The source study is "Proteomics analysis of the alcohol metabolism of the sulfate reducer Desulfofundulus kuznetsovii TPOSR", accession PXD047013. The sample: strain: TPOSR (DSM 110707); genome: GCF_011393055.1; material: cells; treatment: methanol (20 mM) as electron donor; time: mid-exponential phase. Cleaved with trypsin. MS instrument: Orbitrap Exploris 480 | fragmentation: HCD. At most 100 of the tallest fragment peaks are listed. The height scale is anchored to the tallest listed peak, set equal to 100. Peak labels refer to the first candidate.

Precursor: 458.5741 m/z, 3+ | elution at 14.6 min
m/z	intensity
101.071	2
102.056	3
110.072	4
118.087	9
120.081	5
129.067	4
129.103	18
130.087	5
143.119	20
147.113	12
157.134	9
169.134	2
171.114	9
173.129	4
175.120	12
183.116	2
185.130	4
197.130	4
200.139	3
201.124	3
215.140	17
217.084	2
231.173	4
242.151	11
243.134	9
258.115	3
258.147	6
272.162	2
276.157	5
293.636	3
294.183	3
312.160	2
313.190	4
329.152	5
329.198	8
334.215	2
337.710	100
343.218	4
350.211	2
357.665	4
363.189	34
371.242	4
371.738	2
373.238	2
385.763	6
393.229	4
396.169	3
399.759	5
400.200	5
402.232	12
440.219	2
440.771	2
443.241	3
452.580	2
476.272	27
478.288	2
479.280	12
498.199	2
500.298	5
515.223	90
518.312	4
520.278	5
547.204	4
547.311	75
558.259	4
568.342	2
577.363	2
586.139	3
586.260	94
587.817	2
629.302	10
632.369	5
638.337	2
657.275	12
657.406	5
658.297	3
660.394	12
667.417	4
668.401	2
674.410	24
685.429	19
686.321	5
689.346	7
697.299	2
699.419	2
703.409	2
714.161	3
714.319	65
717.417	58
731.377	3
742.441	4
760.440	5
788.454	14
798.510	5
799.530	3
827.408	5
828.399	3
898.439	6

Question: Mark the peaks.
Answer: 147.113 y1 +K | 276.157 y2 +E | 363.189 y3 +S | 476.272 y4 +I | 547.311 y5 +A | 660.394 y6 +L | 717.417 y7 +G | 788.454 y8 +A | 400.200 b4 | 515.223 b5 +D | 258.115 b5(2+) | 586.260 b6 +A | 293.636 b6(2+) | 329.152 b7(2+) +A | 714.319 b8 +G | 357.665 b8(2+) | 827.408 b9 +L | 898.439 b10 +A | 129.103 y1-18 | 130.087 y1-17 | 258.147 y2-18 | 350.211 y7-18(2+) | 498.199 b5-17 | 697.299 b8-17 | 686.321 a8 | 101.071 internal-AG-28 | 129.067 internal-AG | 143.119 internal-GL-28 | 157.134 internal-LA-28 | 171.114 internal-GL | 173.129 internal-IS-28 | 183.116 internal-IS-18 | 185.130 internal-LA | 201.124 internal-IS | 217.084 internal-SE | 242.151 internal-AGL | 272.162 internal-AIS | 313.190 internal-AAGL | 102.056 immonium E

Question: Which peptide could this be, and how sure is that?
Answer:
#1 RAGDDAAGLAISEK (99%)